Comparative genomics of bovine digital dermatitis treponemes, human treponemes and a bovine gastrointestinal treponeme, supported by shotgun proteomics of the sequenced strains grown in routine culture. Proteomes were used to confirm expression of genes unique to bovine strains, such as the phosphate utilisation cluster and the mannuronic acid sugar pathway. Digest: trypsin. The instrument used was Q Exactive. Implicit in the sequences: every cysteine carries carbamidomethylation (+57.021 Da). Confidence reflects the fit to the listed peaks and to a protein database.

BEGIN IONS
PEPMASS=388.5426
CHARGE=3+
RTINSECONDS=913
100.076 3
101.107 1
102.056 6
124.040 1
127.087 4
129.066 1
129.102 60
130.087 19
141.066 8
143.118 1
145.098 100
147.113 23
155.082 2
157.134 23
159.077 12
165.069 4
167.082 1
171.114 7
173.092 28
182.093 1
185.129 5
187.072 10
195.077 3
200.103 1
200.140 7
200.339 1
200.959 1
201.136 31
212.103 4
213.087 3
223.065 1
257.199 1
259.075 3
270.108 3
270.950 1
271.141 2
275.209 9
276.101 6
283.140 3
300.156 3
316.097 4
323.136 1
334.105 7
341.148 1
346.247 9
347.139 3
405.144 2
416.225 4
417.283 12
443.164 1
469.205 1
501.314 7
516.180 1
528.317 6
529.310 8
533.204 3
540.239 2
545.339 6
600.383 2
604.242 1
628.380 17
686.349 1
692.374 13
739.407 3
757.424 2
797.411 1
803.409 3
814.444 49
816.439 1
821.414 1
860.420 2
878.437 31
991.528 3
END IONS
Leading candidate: TAIGEM(ox)QAAKK
Confidence: confident
Lower-ranked matches: none
Mods: oxidation on M6
Molecular formula: C48H86N14O17S
Calculated monoisotopic mass: 1162.6016 Da
Error: +3.7 ppm
Bonds covered: 9 of 10
Measured neutral mass: 1162.606 Da
Identified fragments: 101.11 -> immonium K; 102.06 -> immonium E; 129.10 -> y1-18; 130.09 -> y1-17; 143.12 -> internal-IG-28; 145.10 -> a2; 147.11 -> y1; 155.08 -> b2-18; 157.13 -> internal-AI-28; 159.08 -> internal-GE-28; 171.11 -> internal-IG; 173.09 -> b2; 185.13 -> internal-AI; 187.07 -> internal-GE; 200.10 -> internal-QA; 200.14 -> internal-AK; 257.20 -> y2-18; 271.14 -> internal-QAA; 275.21 -> y2; 276.10 -> internal-M(ox)Q; 300.16 -> internal-IGE; 316.10 -> internal-GEM(ox)-18; 334.11 -> internal-GEM(ox); 346.25 -> y3; 347.14 -> internal-M(ox)QA; 405.14 -> internal-EM(ox)Q; 417.28 -> y4; 528.32 -> y5-17; 545.34 -> y5; 628.38 -> y6-64; 692.37 -> y6; 757.42 -> y7-64; 803.41 -> y7-18; 814.44 -> y8-64; 821.41 -> y7; 860.42 -> y8-18; 878.44 -> y8; 991.53 -> y9